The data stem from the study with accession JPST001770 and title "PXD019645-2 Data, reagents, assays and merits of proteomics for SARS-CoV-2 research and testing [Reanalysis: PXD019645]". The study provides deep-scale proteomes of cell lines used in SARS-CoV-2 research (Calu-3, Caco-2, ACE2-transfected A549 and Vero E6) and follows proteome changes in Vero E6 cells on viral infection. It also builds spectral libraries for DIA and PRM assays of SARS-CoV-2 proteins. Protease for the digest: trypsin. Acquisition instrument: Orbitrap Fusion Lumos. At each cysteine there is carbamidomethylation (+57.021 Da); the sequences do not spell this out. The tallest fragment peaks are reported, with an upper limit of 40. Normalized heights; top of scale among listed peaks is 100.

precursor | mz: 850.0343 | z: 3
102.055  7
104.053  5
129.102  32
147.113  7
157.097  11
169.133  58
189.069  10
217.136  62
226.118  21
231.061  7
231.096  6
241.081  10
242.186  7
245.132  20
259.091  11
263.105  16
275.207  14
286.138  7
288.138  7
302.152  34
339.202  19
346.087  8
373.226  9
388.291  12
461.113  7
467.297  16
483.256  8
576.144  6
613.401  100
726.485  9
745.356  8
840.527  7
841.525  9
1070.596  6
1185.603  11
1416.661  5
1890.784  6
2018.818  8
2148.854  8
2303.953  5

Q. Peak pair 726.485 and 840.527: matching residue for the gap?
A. Between the peaks lies a gap of 114.042, matching asparagine (N), for which the residue mass is 114.043.

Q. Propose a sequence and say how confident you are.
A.
* IMGVEEEDDDDDDDDNLPQLKK | 99%

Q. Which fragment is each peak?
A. 102.06 imm E, 104.05 imm M, 129.10 y1-H2O, 147.11 y1, 157.10 internal GV, 189.07 internal MG, 217.14 a2, 226.12 internal PQ, 231.06 internal DD, 231.10 internal EE-CO, 241.08 internal EE-H2O, 242.19 internal LK, 245.13 b2, 259.09 internal EE, 275.21 y2, 286.14 internal GVE, 288.14 internal MGV, 302.15 b3, 339.20 internal LPQ, 346.09 internal DDD, 388.29 y3, 461.11 internal DDDD, 467.30 internal PQLK, 613.40 y5, 726.49 y6, 840.53 y7, 1185.60 y10, 2018.82 y17, 2303.95 y20

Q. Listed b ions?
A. b2 and b3.

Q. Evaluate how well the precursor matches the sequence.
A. The error is +0.2 ppm relative to the theoretical m/z of 850.0342.